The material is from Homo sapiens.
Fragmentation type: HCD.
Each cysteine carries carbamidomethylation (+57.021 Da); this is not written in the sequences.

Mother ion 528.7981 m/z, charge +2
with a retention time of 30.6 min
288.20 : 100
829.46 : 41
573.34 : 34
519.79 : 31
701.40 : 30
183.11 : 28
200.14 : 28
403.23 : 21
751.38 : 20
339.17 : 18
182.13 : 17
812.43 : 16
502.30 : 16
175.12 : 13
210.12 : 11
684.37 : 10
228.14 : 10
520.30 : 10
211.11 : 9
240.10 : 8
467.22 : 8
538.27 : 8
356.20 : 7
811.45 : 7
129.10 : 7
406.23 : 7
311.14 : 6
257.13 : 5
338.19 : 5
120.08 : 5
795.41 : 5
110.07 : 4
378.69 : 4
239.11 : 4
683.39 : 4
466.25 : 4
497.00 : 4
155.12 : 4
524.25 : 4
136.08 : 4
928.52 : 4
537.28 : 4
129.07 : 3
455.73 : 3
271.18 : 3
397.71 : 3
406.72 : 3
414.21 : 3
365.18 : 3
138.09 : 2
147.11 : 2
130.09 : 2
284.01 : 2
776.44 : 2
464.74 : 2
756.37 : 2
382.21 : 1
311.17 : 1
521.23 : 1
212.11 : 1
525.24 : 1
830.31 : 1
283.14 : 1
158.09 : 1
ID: QVQQAVDLR (99%)
Mods: none
Theoretical neutral mass: 1055.5724 Da
Mass error: +8.8 ppm
Intensity explained: 75%
Bond coverage: 8 of 8
Species: Homo sapiens
Observed mass: 1055.582 Da
Stretches of unproven order: none
Identified fragments: y1-NH3+ (158.09), y1+ (175.12), a2+ (200.14), b2-H2O+ (210.12), b2-NH3+ (211.11), b2+ (228.14), int. QQ (257.13), y2-NH3+ (271.18), y2+ (288.20), b3-H2O+ (338.19), b3-NH3+ (339.17), b3+ (356.20), y3+ (403.23), y7-H2O++ (406.23), b4-H2O+ (466.25), b4-NH3+ (467.22), y4+ (502.30), prec-H2O++ (519.79), b5-H2O+ (537.28), b5-NH3+ (538.27), y5+ (573.34), y6-H2O+ (683.39), y6-NH3+ (684.37), y6+ (701.40), b7-H2O+ (751.38), y7-H2O+ (811.45), y7-NH3+ (812.43), y7+ (829.46), y8+ (928.52)